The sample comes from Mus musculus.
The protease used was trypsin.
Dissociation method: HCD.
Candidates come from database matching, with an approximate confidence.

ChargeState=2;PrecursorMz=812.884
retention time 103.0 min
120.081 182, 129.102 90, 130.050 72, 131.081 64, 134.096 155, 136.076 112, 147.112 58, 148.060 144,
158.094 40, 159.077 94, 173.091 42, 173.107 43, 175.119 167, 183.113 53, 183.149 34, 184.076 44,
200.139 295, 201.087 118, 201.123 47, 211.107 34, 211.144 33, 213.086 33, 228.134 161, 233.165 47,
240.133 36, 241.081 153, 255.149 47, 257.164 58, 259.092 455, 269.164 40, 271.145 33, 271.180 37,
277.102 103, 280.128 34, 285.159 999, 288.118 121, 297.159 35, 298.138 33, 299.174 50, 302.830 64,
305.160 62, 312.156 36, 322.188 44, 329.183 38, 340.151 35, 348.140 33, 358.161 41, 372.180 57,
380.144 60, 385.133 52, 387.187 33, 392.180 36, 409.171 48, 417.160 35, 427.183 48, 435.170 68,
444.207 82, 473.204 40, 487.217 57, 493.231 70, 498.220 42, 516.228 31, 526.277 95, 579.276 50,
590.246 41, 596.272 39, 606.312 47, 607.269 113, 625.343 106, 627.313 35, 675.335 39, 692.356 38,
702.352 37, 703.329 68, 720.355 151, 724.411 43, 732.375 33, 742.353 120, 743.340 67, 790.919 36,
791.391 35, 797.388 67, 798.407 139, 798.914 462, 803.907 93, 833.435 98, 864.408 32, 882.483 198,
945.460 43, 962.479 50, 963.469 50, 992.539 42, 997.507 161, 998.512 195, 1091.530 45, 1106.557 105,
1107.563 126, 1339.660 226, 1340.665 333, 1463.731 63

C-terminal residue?
Glutamate [E].

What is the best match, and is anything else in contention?
NITDYLIEEVSAEE (almost certain)

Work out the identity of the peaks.
y1-H2O at 130.050; imm(Y) at 136.076; y1 at 148.060; a2 at 200.139; b2-NH3 at 211.107; b2 at 228.134; y2-H2O at 259.092; y2 at 277.102; int(SAE) at 288.118; b3-NH3 at 312.156; b3 at 329.183; int(EEV-H2O) at 340.151; y3 at 348.140; int(EEV) at 358.161; int(TDY) at 380.144; int(EVSA) at 387.187; int(DYL) at 392.180; y4-H2O at 417.160; b4-NH3 at 427.183; y4 at 435.170; b4 at 444.207; int(ITDY) at 493.231; y5-H2O at 516.228; a5 at 579.276; b5-NH3 at 590.246; b5 at 607.269; a6 at 692.356; b6-H2O at 702.352; b6-NH3 at 703.329; b6 at 720.355; b7 at 833.435; b8-NH3 at 945.460; b8 at 962.479; b9 at 1091.530

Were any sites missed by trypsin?
No missed sites.

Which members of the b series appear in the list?
b2, b3, b4, b5, b6, b7, b8 and b9.

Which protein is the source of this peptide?
Serrate RNA effector molecule homolog (Srrt, Q99MR6), residues 559 to 572.

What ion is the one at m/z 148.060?
The peak at m/z 148.060 is assigned to y1, which represents the last residue (E), charge 1+.